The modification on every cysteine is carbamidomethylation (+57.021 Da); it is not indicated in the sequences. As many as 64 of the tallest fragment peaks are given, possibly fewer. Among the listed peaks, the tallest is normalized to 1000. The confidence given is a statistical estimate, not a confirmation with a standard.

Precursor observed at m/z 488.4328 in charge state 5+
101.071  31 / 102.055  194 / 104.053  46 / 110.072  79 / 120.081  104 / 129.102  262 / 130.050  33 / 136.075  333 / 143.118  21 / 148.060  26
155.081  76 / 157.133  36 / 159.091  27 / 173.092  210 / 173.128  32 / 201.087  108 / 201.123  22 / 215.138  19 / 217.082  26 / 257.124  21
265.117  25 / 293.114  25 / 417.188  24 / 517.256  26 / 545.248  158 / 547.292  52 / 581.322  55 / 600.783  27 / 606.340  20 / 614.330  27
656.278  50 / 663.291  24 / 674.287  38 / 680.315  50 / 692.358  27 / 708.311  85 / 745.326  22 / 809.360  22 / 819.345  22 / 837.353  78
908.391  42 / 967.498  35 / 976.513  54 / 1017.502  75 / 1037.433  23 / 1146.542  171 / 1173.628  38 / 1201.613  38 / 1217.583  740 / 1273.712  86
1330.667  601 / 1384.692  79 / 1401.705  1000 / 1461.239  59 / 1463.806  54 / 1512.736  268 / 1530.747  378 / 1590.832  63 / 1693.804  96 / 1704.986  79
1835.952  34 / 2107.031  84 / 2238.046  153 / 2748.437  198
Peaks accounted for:
148.06	y1
1017.50	y8
1146.54	y9
1217.58	y10
1330.67	y11
1401.71	y12
1530.75	y13
1693.80	y14
2238.05	y18
201.09	b2
745.33	b6
908.39	b7
1037.43	b8
130.05	y1-H2O
600.78	y10-NH3 2+
1512.74	y13-H2O
173.09	a2
265.12	YE-CO internal
293.11	YE internal
417.19	EMR internal
545.25	MREQ internal
101.07	immonium Q
102.06	immonium E
104.05	immonium M
136.08	immonium Y
Hits:
1. AEMREQYEALAEKNRRDAEE (0.99)
Elemental formula: C99H160N32O38S
Theoretical neutral mass: 2437.1292 Da
Precursor mass error: -0.6 ppm
Explained intensity: 69%
Cleavages seen: 9 of 19
Source protein: Keratin, type I cytoskeletal 13 (Krt13, P08730)
Position in protein: 267-286

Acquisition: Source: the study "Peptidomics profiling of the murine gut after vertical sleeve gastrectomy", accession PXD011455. The biological source of the sample is Mus musculus. Prep note: protease digestion skipped. The instrument used was Q Exactive.